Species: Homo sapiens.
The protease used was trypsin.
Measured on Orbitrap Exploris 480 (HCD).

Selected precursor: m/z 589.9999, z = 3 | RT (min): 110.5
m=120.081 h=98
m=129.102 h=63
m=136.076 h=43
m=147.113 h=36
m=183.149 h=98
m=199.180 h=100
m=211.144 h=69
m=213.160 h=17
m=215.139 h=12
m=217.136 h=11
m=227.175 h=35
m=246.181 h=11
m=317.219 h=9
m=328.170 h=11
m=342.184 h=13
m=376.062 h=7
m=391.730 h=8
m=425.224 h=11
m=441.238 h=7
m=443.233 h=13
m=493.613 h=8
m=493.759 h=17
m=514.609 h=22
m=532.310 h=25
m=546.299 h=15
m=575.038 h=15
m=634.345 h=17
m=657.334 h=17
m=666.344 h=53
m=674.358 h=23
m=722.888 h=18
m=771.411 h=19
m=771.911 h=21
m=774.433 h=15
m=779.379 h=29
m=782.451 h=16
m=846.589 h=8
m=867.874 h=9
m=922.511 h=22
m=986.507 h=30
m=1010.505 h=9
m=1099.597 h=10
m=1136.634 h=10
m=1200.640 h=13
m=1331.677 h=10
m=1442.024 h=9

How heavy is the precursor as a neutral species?
(m/z − 1.00728) × 3 = 1766.978 Da.

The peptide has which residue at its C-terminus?
Lysine, symbol K.

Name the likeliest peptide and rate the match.
ILPLMTIGM[+15.9949]HLSQAVK [almost certain]

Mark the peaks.
y1+ at 147.113, y2+ at 246.181, y3+ at 317.219, y5+ at 532.310, y7+ at 782.451, y7++ at 391.730, y9+ at 986.507, y9++ at 493.759, y10+ at 1099.597, y11+ at 1200.640, y12+ at 1331.677, y12++ at 666.344, y13++ at 722.888, y14++ at 771.411, y14+++ at 514.609, b2+ at 227.175, y1-H2O+ at 129.102, y9-CH4SO+ at 922.511, y12-CH4SO++ at 634.345, y12-H2O++ at 657.334, a2+ at 199.180, int(PLM) at 342.184, int(PLMT) at 443.233, y14++ 13C at 771.911